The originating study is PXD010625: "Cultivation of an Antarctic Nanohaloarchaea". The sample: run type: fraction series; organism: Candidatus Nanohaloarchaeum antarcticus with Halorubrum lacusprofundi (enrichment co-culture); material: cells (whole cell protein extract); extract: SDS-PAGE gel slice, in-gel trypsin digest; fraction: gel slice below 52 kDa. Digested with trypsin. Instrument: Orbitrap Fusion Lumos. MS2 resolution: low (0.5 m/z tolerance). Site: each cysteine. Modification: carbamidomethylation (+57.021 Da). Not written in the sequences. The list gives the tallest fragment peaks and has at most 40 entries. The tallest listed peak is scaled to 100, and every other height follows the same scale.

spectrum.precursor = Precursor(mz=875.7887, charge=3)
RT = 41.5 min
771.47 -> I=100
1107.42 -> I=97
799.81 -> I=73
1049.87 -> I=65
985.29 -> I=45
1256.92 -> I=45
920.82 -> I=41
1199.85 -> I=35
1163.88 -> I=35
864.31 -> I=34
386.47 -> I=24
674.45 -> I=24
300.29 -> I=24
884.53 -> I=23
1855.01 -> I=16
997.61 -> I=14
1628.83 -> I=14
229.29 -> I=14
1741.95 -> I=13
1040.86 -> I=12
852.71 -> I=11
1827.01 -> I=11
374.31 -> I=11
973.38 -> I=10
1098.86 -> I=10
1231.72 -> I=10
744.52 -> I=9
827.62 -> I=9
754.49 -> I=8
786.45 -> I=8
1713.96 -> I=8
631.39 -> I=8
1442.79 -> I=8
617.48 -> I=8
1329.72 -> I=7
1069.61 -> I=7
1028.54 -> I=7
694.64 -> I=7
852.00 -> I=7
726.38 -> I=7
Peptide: IDALDEELEPLRSFILPGGGEAGAR
Est. probability: 99%
Elemental formula: C115H185N31O39
Monoisotopic mass: 2624.3446 Da
Mass error: -0.1 ppm
Cleavages seen: 17 of 24
Fragment matches: 374.31 is y4 | 617.48 is y7 +GGE | 674.45 is y8 +G | 771.47 is y9 +P | 386.47 is y9^2 | 884.53 is y10 +L | 997.61 is y11 +I | 1231.72 is y13 +SF | 694.64 is y14^2 +R | 799.81 is y16^2 +PL | 864.31 is y17^2 +E | 920.82 is y18^2 +L | 985.29 is y19^2 +E | 1049.87 is y20^2 +E | 1107.42 is y21^2 +D | 1163.88 is y22^2 +L | 1256.92 is y24^2 +DA | 229.29 is b2 +ID | 300.29 is b3 +A | 786.45 is b7 | 1028.54 is b9 +LE | 1628.83 is b14 | 1741.95 is b15 +I | 1855.01 is b16 +L | 754.49 is y9-NH3 | 1040.86 is y20-H2O^2 | 1098.86 is y21-NH3^2 | 1713.96 is a15